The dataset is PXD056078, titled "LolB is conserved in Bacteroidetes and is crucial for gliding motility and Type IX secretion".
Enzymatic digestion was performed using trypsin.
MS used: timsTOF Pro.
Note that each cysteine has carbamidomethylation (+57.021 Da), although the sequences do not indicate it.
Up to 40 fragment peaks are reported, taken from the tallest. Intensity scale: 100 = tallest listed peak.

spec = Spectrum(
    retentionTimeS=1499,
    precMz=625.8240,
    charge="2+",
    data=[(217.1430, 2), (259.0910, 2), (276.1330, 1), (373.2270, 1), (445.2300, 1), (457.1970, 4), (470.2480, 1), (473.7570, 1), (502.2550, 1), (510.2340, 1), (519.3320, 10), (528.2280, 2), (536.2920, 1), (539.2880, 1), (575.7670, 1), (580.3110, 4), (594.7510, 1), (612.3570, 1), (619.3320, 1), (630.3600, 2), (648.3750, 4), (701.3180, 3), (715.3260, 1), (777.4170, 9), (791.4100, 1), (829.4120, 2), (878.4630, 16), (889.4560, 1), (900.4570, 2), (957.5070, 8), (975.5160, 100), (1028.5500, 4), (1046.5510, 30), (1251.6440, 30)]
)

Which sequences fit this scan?
GFAPTEEPFKK, 0.99

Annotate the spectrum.
m/z 259.0910: EE internal
m/z 276.1330: b3
m/z 373.2270: PFK internal
m/z 457.1970: PTEE internal
m/z 519.3320: y4
m/z 630.3600: y5-18
m/z 648.3750: y5
m/z 701.3180: PTEEPF internal
m/z 777.4170: y6
m/z 878.4630: y7
m/z 957.5070: y8-18
m/z 975.5160: y8
m/z 1028.5500: y9-18
m/z 1046.5510: y9

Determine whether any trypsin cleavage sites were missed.
1, after K10.